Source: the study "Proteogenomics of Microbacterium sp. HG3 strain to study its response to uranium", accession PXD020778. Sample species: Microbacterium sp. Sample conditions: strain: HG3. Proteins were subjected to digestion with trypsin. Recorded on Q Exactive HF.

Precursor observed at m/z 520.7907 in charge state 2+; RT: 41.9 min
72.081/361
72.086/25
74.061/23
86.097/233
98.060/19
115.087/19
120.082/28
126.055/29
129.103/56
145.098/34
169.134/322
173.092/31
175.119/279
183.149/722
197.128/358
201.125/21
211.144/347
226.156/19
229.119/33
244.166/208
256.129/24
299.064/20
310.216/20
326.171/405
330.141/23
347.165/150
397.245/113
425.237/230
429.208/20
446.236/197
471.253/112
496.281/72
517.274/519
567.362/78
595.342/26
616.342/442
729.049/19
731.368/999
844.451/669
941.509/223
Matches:
  VPLDVAVGDR	75%
  VPIDVAVGDR	25%
Mass alone cannot separate the I and L versions.
Observed mass: 1039.567 Da
What each peak is (first sequence):
* 72.081 = V immonium
* 86.097 = L/I immonium
* 169.134 = a2
* 175.119 = y1
* 183.149 = PL-28 internal
* 197.128 = b2
* 201.125 = LD-28 internal
* 211.144 = PL internal
* 229.119 = LD internal
* 310.216 = b3
* 326.171 = PLD internal
* 330.141 = y3-17
* 347.165 = y3
* 397.245 = a4
* 425.237 = b4
* 429.208 = y4-17
* 446.236 = y4
* 471.253 = y9^2+
* 517.274 = y5
* 595.342 = b6
* 616.342 = y6
* 731.368 = y7
* 844.451 = y8
* 941.509 = y9